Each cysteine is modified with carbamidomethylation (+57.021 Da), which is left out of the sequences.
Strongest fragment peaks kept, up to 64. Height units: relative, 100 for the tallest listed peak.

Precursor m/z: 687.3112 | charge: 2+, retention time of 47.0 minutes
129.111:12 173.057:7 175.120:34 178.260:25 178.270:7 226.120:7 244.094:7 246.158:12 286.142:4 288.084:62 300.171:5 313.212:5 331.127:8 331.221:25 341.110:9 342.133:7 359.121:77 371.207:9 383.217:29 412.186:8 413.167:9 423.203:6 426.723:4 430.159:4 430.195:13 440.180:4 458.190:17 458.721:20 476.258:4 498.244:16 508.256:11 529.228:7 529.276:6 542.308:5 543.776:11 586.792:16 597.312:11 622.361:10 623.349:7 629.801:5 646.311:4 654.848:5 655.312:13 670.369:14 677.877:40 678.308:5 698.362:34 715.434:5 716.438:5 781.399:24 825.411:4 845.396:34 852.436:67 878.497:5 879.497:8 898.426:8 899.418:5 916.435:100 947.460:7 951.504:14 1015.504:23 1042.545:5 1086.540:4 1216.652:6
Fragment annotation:
ion	m/z
y1 +R	175.12
y2 +A	246.16
y3 +H	383.22
y4 +D	498.24
y5 +V	597.31
y6 +T	698.36
y7 +M[+15.9949]	845.40
y7++	423.20
y8 +A	916.44
y8++	458.72
y9 +V	1015.50
y9++	508.26
y10 +A	1086.54
y10++	543.78
y12++ +GD	629.80
b2 +DG	173.06
b3 +D	288.08
b4 +A	359.12
b5 +V	458.19
b6 +A	529.23
y7-CH4SO	781.40
y8-CH4SO	852.44
y8-H2O	898.43
y8-CH4SO++	426.72
y9-CH4SO	951.50
y9-CH4SO++	476.26
b4-H2O	341.11
b5-H2O	440.18
a4	331.13
a5	430.20
precursor-CH4SO++	655.31
precursor-H2O++	678.31
internal GDA	244.09
internal DAV	286.14
Call: DGDAVAM[+15.9949]TVDHAR
Estimated probability: 99%
PTMs: oxidation on M7
Formula: C54H88N18O22S
Calculated monoisotopic mass: 1372.6041 Da
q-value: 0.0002
Observed mass: 1372.608 Da
Order not shown by the fragments: none

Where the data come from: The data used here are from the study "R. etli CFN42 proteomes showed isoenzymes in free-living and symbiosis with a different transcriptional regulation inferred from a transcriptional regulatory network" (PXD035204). Sample from Rhizobium etli CFN 42. Protease for the digest: trypsin. Recorded with HCD fragmentation (instrument: LTQ).